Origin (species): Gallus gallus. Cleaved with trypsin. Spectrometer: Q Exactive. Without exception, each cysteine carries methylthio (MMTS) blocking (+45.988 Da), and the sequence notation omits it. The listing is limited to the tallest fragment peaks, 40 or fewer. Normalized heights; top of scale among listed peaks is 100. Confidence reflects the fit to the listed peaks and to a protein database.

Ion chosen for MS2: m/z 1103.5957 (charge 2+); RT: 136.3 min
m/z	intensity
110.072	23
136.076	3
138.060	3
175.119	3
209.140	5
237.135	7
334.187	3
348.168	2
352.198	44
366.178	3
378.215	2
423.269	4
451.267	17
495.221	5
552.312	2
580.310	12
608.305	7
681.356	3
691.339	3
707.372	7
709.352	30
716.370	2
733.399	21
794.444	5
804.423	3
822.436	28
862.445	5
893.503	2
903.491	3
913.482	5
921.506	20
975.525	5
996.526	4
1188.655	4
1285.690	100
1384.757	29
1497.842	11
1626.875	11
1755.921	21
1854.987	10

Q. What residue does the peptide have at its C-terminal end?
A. R = arginine.

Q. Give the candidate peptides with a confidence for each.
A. TLHVEEIVPNVIEPSFGIGR (99%)

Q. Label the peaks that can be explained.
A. {"175.119": "y_1 +R", "733.399": "y_7", "862.445": "y_8 +E", "975.525": "y_9 +I", "1285.690": "y_12 +PNV", "1384.757": "y_13 +V", "1497.842": "y_14 +I", "1626.875": "y_15 +E", "1755.921": "y_16 +E", "1854.987": "y_17 +V", "996.526": "y_18^2 +H", "352.198": "b_3 +TLH", "451.267": "b_4 +V", "580.310": "b_5 +E", "709.352": "b_6 +E", "822.436": "b_7 +I", "921.506": "b_8 +V", "716.370": "y_7-17", "334.187": "b_3-18", "691.339": "b_6-18", "804.423": "b_7-18", "903.491": "b_8-18", "423.269": "a_4", "552.312": "a_5", "681.356": "a_6", "794.444": "a_7", "209.140": "int HV-28", "237.135": "int HV", "348.168": "int HVE-18", "366.178": "int HVE", "495.221": "int HVEE", "110.072": "immonium H"}